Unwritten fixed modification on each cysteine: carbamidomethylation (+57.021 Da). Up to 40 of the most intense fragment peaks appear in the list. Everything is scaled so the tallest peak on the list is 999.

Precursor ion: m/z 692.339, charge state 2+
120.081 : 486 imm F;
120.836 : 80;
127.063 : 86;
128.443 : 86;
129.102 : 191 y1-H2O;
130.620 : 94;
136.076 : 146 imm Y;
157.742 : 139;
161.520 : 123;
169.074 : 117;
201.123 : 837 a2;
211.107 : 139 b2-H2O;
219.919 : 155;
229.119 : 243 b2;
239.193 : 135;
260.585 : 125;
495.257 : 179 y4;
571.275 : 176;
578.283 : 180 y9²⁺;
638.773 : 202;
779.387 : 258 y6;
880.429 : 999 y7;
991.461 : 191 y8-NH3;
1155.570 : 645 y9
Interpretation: EVFQTFHNAYK (good, 90%)
PTMs: none | Theoretical neutral mass: 1382.6619 Da | Explained intensity: 75% | Cleavages seen: 4 of 10 | Organism: Trichoplusia ni | Observed mass: 1382.663 Da | Residues the ladder does not order: E1-V2, F3-Q4, F6-H7, N8-K11

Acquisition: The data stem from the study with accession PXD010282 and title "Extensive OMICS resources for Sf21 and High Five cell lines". Organisms in this study: Spodoptera frugiperda and Trichoplusia ni. Conditions of this sample: strain: High Five; material: cells; extract: tryptic peptides, high pH reversed-phase prefractionated; method: MaxQuant Andromeda peak list, HCD FTMS. The proteins were cleaved with trypsin. Processing: isotope clusters collapsed and converted to charge 1; other peaks left as measured.